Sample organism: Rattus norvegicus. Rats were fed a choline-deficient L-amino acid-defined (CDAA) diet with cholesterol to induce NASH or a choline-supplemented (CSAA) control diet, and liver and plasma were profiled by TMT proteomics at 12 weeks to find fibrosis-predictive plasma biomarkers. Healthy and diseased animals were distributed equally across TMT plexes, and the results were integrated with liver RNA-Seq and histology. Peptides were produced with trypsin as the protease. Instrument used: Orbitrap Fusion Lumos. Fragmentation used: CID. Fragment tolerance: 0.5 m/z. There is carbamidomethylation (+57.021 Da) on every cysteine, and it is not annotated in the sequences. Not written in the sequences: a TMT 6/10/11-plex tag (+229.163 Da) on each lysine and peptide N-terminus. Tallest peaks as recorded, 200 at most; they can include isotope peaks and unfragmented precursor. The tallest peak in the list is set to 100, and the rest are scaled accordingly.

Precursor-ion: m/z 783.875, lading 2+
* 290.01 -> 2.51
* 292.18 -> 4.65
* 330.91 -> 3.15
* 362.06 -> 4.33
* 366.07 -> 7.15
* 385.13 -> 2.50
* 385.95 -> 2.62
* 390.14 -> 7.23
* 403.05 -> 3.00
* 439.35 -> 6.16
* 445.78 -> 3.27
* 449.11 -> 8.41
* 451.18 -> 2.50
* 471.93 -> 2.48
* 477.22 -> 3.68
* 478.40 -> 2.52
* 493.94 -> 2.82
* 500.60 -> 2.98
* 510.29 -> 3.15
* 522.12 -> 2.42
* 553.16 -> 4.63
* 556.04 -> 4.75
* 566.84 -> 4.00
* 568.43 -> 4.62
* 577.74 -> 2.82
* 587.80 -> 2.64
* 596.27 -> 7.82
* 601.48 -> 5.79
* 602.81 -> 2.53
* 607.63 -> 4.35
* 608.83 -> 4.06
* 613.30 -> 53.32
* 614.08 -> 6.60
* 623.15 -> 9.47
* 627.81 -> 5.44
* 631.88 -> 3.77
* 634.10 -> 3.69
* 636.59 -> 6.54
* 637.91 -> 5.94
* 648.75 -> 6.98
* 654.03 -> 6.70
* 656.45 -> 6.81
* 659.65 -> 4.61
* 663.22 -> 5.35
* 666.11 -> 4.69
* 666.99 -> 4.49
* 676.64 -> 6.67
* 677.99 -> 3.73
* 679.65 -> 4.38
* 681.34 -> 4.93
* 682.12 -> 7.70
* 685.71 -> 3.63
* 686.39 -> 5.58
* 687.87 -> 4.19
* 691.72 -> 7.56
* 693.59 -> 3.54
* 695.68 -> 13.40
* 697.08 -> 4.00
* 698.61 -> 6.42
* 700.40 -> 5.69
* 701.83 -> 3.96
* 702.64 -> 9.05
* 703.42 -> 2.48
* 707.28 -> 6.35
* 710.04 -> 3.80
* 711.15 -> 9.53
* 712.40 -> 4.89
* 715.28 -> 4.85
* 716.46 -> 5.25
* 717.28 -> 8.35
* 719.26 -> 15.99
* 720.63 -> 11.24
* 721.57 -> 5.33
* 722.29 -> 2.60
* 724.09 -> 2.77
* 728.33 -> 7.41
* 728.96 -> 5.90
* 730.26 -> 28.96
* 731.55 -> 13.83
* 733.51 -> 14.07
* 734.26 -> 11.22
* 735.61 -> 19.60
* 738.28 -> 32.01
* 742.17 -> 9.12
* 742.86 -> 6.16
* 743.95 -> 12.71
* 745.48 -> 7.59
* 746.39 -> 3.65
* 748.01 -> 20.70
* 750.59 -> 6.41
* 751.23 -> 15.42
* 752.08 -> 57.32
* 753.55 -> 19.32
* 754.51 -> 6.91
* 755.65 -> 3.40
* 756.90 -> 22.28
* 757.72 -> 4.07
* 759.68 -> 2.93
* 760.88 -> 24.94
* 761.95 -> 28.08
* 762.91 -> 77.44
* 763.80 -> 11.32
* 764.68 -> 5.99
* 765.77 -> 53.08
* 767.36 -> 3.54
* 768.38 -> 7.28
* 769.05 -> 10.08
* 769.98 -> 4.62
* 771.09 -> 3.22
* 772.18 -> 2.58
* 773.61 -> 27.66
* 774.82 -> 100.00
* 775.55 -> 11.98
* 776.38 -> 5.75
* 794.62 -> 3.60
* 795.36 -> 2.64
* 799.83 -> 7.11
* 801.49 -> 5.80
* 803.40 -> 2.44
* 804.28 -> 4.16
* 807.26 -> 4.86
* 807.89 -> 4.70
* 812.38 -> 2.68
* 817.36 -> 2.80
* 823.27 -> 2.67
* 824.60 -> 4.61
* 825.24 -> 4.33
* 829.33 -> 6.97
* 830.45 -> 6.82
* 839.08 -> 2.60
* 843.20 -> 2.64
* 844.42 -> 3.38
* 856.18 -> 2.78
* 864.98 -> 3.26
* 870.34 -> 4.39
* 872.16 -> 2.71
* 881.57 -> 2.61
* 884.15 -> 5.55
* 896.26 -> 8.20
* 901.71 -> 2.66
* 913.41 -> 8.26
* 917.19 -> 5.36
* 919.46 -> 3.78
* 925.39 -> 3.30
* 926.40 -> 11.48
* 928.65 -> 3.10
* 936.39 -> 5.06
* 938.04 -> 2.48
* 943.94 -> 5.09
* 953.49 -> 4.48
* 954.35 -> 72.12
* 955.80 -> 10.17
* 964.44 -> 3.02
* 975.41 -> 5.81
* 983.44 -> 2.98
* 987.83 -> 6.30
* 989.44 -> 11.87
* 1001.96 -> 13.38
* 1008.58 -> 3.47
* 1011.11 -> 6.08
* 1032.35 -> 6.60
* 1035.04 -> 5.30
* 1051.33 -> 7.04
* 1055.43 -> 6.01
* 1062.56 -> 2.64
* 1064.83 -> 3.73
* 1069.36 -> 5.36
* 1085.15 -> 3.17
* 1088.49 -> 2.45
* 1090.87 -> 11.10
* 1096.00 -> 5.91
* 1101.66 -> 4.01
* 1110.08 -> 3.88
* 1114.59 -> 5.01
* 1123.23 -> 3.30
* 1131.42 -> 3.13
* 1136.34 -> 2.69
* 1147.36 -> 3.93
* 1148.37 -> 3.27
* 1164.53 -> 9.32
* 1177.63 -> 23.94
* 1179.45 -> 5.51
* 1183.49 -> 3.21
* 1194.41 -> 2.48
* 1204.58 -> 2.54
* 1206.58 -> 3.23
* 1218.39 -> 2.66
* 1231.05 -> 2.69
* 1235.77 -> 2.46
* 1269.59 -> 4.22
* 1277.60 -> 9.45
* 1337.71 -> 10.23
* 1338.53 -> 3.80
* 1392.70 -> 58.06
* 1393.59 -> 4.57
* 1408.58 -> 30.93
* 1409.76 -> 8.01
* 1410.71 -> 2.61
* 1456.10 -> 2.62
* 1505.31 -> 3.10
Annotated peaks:
- y5, 613.30
- y8 +CSE, 989.44
- y10 +ST, 1177.63
- b1 +C, 390.14
- b2 +S, 477.22
- b4 +TC, 738.28
- b5 +S, 825.24
- b6 +E, 954.35
- b7 +P, 1051.33
- b8 +I, 1164.53
- b9 +L, 1277.60
- b10 +D, 1392.70
- b5-18, 807.26
- b6-18, 936.39
- a2, 449.11
- a6, 926.40
- precursor-18(2+), 774.82
- b10 isotope, 1393.59
Putative peptide: CSTCSEPILDR
P(correct): 0.99
Other candidates: none
Molecular formula: C60[13C]4H108N17[15N]O23S2 | Cleavages seen: 10 of 10 | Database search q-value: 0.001 | Source protein: Thyroid hormone receptor interactor 6 (Trip6, B1WC42) | Position in protein: 343-353 | Taxon: Rattus norvegicus | Measured neutral mass: 1565.735 Da